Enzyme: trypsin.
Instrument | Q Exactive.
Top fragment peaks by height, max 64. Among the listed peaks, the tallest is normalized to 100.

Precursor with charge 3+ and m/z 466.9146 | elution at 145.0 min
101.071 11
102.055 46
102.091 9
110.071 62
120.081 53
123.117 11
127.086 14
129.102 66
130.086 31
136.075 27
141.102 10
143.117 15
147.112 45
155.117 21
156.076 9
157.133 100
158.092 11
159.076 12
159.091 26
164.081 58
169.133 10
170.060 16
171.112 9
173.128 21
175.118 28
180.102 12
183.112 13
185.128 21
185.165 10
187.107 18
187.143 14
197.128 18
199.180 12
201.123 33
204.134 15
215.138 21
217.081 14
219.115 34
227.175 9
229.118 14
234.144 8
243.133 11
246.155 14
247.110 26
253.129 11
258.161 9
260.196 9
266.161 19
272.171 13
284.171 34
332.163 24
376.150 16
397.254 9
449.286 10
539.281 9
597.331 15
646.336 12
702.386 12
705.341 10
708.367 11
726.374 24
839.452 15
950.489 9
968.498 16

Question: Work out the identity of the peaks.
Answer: 147.112 -> y1+, 284.171 -> y2+, 397.254 -> y3+, 597.331 -> y5+, 726.374 -> y6+, 839.452 -> y7+, 968.498 -> y8+, 185.128 -> b2+, 332.163 -> b3+, 129.102 -> y1-H2O+, 130.086 -> y1-NH3+, 266.161 -> y2-H2O+, 708.367 -> y6-H2O+, 950.489 -> y8-H2O+, 157.133 -> a2+, 376.150 -> int. M[Oxidation]VE, 102.055 -> immonium E, 110.071 -> immonium H

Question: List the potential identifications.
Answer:
  AIM[Oxidation]VEIEEALHK | 99%

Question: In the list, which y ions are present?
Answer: y1, y2, y3, y5, y6, y7 and y8.

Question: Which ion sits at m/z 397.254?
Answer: The ion observed at m/z 397.254 is y3+. It represents the last 3 residues (LHK), charge 1+.

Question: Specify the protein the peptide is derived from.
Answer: 26S proteasome non-ATPase regulatory subunit 9 (psmd9, F1R7L1), residues 84 to 95.